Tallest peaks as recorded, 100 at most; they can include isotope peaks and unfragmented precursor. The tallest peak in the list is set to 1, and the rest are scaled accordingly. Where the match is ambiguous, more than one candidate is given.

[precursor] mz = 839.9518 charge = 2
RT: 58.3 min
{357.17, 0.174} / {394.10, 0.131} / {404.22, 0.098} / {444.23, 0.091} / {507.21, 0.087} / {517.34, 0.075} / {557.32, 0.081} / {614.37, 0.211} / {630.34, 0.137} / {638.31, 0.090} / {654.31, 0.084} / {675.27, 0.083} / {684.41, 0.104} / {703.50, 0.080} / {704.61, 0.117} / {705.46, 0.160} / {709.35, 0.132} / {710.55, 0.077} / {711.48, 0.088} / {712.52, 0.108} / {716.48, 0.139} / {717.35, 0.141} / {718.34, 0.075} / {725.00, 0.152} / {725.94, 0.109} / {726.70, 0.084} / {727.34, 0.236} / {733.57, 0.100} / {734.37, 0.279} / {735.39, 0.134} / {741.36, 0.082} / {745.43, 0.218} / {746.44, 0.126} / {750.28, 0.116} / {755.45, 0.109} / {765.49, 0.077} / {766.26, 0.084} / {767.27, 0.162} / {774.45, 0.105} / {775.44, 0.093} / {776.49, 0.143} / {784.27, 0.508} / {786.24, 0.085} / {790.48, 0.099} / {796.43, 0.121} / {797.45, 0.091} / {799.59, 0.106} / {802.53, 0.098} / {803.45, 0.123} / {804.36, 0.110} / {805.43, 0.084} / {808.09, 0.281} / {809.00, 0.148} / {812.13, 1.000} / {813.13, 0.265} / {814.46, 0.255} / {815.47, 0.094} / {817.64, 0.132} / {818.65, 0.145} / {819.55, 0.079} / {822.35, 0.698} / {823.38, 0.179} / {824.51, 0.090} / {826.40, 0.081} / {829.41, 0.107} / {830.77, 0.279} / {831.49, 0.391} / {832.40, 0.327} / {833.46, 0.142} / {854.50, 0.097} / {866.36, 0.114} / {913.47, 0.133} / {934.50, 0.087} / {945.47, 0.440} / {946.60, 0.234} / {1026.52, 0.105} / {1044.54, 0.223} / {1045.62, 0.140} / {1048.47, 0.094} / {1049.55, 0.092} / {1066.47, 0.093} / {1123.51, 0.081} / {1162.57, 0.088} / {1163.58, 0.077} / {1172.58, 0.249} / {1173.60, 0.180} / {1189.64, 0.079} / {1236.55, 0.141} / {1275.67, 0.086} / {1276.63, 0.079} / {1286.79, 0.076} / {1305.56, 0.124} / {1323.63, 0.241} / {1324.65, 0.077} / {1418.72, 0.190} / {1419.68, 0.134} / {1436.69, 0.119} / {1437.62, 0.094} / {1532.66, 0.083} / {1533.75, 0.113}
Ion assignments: 404.22 is y4, 517.34 is y5 +L, 630.34 is y6 +L, 745.43 is y7 +D, 832.40 is y8 +S, 945.47 is y9 +L, 1044.54 is y10 +V, 1172.58 is y11 +Q, 725.00 is y13²⁺ +YI, 394.10 is b3 +TEY, 507.21 is b4 +I, 734.37 is b6 +QV, 934.50 is b8 +LS, 1162.57 is b10 +DL, 1275.67 is b11 +L, 1532.66 is b14 +EGA, 727.34 is y7-H2O, 1026.52 is y10-H2O, 717.35 is b6-NH3, 829.41 is b7-H2O, 718.34 is b6-NH3 M+1, 735.39 is b6 M+1, 746.44 is y7 M+1, 833.46 is y8 M+1, 946.60 is y9 M+1, 1045.62 is y10 M+1, 1163.58 is b10 M+1, 1173.60 is y11 M+1, 1276.63 is b11 M+1
Ranked matches:
1. TEYIQVLSDLLEGAK (firm)
Modified residues: none | Elemental formula: C75H123N17O26 | Mass error: +3.9 ppm | Share of listed intensity explained: 30% | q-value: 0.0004 | Precursor neutral mass: 1677.889 Da

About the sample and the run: Spectra were recorded on Orbitrap Fusion ETD using CID fragmentation. MS2 resolution: low (0.5 m/z tolerance). The peptides are synthetic standards.